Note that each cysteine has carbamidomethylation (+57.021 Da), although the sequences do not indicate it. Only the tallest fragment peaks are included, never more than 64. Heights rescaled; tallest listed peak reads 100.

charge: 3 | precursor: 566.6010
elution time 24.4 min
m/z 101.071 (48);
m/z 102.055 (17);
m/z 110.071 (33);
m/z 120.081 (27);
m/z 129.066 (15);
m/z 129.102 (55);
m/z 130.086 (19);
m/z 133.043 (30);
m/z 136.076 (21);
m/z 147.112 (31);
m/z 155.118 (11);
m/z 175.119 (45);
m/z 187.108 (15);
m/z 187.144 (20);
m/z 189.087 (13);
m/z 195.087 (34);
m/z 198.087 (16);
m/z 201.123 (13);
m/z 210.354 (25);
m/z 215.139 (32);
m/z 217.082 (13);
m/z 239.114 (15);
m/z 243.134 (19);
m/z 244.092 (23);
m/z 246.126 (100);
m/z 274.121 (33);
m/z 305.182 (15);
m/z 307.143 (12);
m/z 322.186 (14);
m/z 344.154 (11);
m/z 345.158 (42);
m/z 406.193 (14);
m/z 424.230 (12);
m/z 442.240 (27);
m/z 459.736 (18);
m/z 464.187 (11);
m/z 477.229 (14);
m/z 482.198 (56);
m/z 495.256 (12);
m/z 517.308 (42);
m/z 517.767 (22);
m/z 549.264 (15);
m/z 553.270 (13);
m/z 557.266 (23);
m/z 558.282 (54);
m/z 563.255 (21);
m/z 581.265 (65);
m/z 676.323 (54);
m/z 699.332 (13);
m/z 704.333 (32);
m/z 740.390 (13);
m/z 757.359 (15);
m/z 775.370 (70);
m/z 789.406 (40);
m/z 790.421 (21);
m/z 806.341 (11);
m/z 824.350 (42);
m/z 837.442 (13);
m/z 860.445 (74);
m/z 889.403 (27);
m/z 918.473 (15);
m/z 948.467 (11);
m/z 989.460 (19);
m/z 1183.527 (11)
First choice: GHTDAVQDVAFDHTGK [99%]
PTMs: none
Molecular formula: C72H108N22O26
Calculated mass: 1696.7805 Da
Error: +0.4 ppm
Explained intensity: 41%
Cleavages seen: 11 of 15
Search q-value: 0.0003
Source protein: Lissencephaly-1 homolog (LOC116289357, A0A6P8HHR9)
Observed mass: 1696.781 Da
Stretches of unproven order: G1-H2, T3-A5, T14-G15
Peak assignments: 147.112 = y1 +K, 305.182 = y3 +TG, 442.240 = y4 +H, 557.266 = y5 +D, 704.333 = y6 +F, 775.370 = y7 +A, 989.460 = y9 +DV, 195.087 = b2 +GH, 482.198 = b5 +TDA, 581.265 = b6 +V, 824.350 = b8 +QD, 129.102 = y1-H2O, 130.086 = y1-NH3, 187.108 = y2-NH3, 424.230 = y4-H2O, 344.154 = y6-NH3++, 757.359 = y7-H2O, 464.187 = b5-H2O, 563.255 = b6-H2O, 806.341 = b8-H2O, 553.270 = a6, 101.071 = immonium Q, 110.071 = immonium H, 120.081 = immonium F

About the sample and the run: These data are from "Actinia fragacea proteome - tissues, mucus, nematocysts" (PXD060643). The sample was prepared from Actinia fragacea. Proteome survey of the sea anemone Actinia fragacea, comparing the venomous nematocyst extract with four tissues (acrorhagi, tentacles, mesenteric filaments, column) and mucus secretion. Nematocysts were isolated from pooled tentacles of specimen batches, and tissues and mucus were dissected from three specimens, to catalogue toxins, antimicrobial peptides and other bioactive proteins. Conditions of this sample: material: nematocysts; extract: SDT buffer protein extract, trypsin digest. The protein sample was treated with trypsin for digestion. Instrument used: Q Exactive HF.